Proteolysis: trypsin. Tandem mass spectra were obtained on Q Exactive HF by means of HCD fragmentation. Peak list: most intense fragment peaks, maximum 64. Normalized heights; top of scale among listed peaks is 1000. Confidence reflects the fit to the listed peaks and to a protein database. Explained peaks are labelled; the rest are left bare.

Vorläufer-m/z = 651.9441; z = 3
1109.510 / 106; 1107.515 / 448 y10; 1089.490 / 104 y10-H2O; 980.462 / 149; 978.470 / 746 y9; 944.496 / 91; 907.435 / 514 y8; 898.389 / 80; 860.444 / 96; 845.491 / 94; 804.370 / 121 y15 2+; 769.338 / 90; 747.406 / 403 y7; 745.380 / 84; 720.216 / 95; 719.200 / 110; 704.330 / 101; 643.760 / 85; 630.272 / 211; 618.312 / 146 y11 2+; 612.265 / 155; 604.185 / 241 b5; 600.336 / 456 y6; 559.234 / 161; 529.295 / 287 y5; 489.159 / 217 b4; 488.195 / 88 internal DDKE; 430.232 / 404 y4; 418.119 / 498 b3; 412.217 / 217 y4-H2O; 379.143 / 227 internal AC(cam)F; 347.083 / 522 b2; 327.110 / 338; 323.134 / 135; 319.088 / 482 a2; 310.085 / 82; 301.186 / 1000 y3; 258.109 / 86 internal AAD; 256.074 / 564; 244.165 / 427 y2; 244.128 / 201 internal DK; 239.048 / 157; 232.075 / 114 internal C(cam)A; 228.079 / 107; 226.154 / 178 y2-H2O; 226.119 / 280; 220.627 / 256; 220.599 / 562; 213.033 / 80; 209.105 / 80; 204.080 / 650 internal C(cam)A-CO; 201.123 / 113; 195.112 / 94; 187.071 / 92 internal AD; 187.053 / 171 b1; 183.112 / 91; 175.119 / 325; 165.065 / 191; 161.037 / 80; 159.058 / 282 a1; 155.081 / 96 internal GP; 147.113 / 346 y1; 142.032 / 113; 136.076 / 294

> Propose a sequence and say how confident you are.
- (+26)-C(cam)C(cam)AADDKEAC(cam)FAVEGPK (90%)

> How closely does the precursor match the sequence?
The calculated value is m/z 651.9428, and the resulting error is +1.9 ppm.

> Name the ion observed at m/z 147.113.
The peak at m/z 147.113 comes from y1, that is, the last residue (K), charge 1+.